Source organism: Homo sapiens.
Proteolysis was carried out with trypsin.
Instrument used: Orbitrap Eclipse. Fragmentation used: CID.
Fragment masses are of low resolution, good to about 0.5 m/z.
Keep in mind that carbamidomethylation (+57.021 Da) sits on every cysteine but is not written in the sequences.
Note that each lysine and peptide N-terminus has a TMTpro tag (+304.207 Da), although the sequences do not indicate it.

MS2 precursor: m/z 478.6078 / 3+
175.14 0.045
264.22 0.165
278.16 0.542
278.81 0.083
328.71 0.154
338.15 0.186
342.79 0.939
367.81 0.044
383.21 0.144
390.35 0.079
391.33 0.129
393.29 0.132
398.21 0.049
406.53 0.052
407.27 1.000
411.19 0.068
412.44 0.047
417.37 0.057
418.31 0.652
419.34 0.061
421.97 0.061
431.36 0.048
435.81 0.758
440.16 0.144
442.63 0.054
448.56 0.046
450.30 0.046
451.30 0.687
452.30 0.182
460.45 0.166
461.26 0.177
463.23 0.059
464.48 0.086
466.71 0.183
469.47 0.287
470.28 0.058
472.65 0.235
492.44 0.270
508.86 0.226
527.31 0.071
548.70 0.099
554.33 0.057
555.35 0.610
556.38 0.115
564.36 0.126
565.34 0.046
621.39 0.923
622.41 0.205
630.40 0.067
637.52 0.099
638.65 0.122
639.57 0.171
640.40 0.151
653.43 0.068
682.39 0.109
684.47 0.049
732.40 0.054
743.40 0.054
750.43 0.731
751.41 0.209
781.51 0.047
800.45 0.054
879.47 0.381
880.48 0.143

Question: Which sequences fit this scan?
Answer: LHEEGIIYR, probability 99%

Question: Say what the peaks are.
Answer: {"y(1)": 175.14, "b(2)++": 278.16, "y(2)": 338.15, "b(3)++": 342.79, "a(1)": 390.35, "b(4)-H2O++": 398.21, "b(4)++": 407.27, "b(1)": 418.31, "b(1) isotope": 419.34, "b(5)++": 435.81, "y(7)++": 440.16, "y(3)": 451.30, "y(3) isotope": 452.30, "precursor-H2O+++": 472.65, "b(6)++": 492.44, "y(8)++": 508.86, "a(2)": 527.31, "b(7)++": 548.70, "b(2)": 555.35, "b(2) isotope": 556.38, "y(4)": 564.36, "y(4) isotope": 565.34, "y(5)": 621.39, "y(5) isotope": 622.41, "b(8)++": 630.40, "b(3)": 684.47, "y(6)-H2O": 732.40, "y(6)": 750.43, "y(6) isotope": 751.41, "y(7)": 879.47, "y(7) isotope": 880.48}